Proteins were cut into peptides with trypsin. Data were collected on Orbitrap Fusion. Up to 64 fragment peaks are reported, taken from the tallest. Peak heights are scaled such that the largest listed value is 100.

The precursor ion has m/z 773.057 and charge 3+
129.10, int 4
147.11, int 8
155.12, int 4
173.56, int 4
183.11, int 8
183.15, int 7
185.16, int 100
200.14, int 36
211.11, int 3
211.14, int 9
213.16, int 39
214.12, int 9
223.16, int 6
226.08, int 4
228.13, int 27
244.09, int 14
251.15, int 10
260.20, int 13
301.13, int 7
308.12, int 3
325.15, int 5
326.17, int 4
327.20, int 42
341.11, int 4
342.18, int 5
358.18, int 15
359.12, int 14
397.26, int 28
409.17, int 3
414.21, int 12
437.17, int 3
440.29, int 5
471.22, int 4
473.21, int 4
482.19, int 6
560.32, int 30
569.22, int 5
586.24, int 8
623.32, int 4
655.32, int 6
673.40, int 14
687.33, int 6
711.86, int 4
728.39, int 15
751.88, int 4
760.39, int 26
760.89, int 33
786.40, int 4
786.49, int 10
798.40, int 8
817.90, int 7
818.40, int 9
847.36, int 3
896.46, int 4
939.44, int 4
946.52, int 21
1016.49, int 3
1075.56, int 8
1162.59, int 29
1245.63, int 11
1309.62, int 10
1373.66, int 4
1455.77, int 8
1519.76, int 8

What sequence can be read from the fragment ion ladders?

A neutral mass of 2316.149 Da follows from the precursor at m/z 773.057 with charge 3+.

y series (read from the C-terminus; start 19.018, water plus a proton):
y1 147.11: +128.09 = K
y2 260.20: +113.09 = L/I
y3 397.26: +137.06 = H
y4 560.32: +163.06 = Y
y5 673.40: +113.08 = L/I
y6 786.49: +113.09 = L/I
y7 946.52: +160.03 = C(+57.02)
y8 1075.56: +129.04 = E
y9 1162.59: +87.03 = S
y10 1309.62: +147.03 = M(+15.99)
y12 1519.76: +210.14 = tentatively L/I + P, order unknown
From the last y ion to the intact peptide (MH+): 797.40 = residues not identified by this step

b ladder, read from the N-terminal end, beginning with a proton (1.007):
b2 213.16: +212.15 = tentatively L/I + V, order unknown
b3 327.20: +114.04 = N
b4 440.29: +113.09 = L/I
b ion 798.40: +358.11 = residues not identified by this step

What the steps support is (212.15 Da)NL(358.11 Da)(210.14 Da)M(ox)SEC(cam)LLYHLK; they leave the rest open. Leu and Ile weigh the same, so both are written L.

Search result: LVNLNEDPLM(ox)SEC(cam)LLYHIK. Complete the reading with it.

212.15: LV, 212.152 by calculation
358.11: NED, 358.112 by calculation
210.14: PL, 210.137 by calculation
Its calculated mass is 2316.149 Da, and the precursor gives 2316.149.

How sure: high
Annotated peaks: 129.10 (y1-H2O); 147.11 (y1); 183.15 (internal PL-CO); 185.16 (a2); 200.14 (internal NL-CO); 211.14 (internal PL); 213.16 (b2); 214.12 (internal VN); 223.16 (internal HI-CO); 226.08 (internal NE-H2O); 228.13 (internal NL); 244.09 (internal NE); 251.15 (internal HI); 260.20 (y2); 301.13 (internal YH); 326.17 (internal DPL); 327.20 (b3); 341.11 (internal NED-H2O); 342.18 (internal NLN); 358.18 (internal PLM(ox)); 359.12 (internal NED); 397.26 (y3); 414.21 (internal LYH); 440.29 (b4); 471.22 (internal NLNE); 473.21 (internal DPLM(ox)); 560.32 (y4); 623.32 (y10-CH4SO 2+); 655.32 (y10 2+); 673.40 (y5); 711.86 (y11 2+); 728.39 (y12-CH4SO 2+); 760.39 (y12 2+); 760.89 (y12 2+ M+1); 786.49 (y6); 798.40 (b7); 817.90 (y13 2+); 818.40 (y13 2+ M+1); 939.44 (y15 2+); 946.52 (y7); 1075.56 (y8); 1162.59 (y9); 1245.63 (y10-CH4SO); 1309.62 (y10); 1455.77 (y12-CH4SO); 1519.76 (y12)